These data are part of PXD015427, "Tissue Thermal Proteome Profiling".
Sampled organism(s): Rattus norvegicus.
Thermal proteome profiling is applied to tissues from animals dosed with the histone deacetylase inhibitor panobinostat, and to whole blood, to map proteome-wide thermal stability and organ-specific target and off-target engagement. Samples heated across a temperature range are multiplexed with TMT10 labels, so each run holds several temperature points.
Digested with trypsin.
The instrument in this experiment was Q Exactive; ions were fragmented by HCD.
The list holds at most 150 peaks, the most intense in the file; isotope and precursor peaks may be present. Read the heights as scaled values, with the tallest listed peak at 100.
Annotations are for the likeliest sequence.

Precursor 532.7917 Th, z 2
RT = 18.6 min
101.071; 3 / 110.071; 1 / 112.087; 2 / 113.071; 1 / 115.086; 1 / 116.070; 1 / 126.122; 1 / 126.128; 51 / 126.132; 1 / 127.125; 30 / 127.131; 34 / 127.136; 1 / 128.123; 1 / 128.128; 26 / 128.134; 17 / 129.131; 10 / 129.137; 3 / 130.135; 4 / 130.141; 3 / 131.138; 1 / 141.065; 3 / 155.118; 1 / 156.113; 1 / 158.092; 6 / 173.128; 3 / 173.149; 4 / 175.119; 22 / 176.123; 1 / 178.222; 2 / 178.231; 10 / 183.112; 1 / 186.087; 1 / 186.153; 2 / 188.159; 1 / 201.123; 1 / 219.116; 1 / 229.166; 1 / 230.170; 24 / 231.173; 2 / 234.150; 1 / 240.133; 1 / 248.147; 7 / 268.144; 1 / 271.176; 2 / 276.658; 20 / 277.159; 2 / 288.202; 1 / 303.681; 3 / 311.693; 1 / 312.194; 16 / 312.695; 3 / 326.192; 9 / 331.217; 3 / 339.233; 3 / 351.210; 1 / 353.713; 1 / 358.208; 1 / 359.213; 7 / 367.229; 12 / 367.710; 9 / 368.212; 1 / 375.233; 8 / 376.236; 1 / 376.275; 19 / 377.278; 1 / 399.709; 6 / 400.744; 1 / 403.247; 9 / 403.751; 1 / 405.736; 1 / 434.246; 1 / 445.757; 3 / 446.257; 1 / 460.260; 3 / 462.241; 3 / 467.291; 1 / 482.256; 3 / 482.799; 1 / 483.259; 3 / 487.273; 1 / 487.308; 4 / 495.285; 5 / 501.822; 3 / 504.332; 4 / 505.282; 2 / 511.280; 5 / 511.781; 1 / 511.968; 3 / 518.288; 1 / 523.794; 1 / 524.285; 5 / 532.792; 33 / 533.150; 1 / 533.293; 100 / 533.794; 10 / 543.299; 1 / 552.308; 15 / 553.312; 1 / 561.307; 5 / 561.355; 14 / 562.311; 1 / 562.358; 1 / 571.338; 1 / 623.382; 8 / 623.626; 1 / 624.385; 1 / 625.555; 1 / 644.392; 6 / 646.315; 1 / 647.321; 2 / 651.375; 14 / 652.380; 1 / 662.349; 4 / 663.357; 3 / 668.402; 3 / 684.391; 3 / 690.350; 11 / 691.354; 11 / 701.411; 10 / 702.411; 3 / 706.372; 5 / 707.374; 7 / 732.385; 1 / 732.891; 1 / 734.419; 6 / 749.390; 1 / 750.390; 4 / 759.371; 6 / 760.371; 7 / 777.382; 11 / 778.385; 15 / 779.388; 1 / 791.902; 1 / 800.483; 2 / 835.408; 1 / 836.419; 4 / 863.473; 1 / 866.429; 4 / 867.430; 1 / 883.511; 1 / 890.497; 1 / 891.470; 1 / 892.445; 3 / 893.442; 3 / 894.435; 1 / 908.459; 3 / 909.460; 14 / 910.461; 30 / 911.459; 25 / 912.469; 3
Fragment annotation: {"126.13": "reporter ion", "127.13": "reporter ion", "532.79": "precursor^2", "127.13": "reporter ion", "128.13": "reporter ion", "230.17": "cleaved tag", "175.12": "y(1)", "128.13": "reporter ion", "690.35": "b(4)", "777.38": "b(5)", "129.13": "reporter ion", "375.23": "y(3)", "359.21": "b(1)", "158.09": "y(1)-NH3", "759.37": "b(5)-H2O", "706.37": "y(6)", "561.31": "b(3)", "130.14": "reporter ion", "331.22": "a(1)", "129.14": "reporter ion", "460.26": "b(2)", "130.14": "reporter ion", "231.17": "cleaved tag 13C", "271.18": "y(2)-NH3", "112.09": "imm(R-NH3)", "562.31": "b(3) 13C", "126.12": "reporter ion", "376.24": "y(3) 13C", "749.39": "a(5)", "127.14": "reporter ion", "288.20": "y(2)", "128.12": "reporter ion", "176.12": "y(1) 13C", "131.14": "reporter ion", "543.30": "b(3)-H2O", "358.21": "y(3)-NH3", "126.13": "reporter ion"}
First choice: [+229.1629]-ETTESIR
Estimated probability: 98%
Molecular formula: C41[13C]4H78N11[15N]O17
Error: -2.2 ppm
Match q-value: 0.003
Source protein: DNA polymerase delta interacting protein 2 (Poldip2, A0A8I6A984)
Residues: 265-271
Species: Rattus norvegicus